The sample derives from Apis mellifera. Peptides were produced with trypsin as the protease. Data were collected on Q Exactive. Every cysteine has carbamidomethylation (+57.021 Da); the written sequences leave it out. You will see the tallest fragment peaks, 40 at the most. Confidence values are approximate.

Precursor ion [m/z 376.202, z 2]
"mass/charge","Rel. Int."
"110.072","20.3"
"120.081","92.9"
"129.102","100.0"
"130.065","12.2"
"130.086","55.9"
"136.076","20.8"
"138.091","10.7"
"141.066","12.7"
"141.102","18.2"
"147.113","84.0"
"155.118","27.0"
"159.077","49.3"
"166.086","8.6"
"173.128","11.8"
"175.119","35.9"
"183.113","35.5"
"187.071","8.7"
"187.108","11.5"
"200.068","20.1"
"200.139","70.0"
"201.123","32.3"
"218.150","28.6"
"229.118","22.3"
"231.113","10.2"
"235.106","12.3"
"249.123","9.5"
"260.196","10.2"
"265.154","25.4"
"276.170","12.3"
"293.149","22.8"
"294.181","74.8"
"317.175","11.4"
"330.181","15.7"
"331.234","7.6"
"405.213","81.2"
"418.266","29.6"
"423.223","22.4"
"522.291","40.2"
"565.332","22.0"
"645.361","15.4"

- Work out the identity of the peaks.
  y1 (147.113), y2 (218.150), y3 (331.234), y4 (418.266), y5 (565.332), b2 (187.071), y1-H2O (129.102), y1-NH3 (130.086), y2-H2O (200.139), y2-NH3 (201.123), a2 (159.077), imm(F) (120.081)

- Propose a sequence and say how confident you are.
  DAFSLAK (confident)

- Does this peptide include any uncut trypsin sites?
  None.

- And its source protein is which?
  26S proteasome regulatory subunit 6A-B (409198, A0A7M7R3D7), residues 259 to 265.

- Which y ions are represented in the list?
  y1, y2, y3, y4 and y5.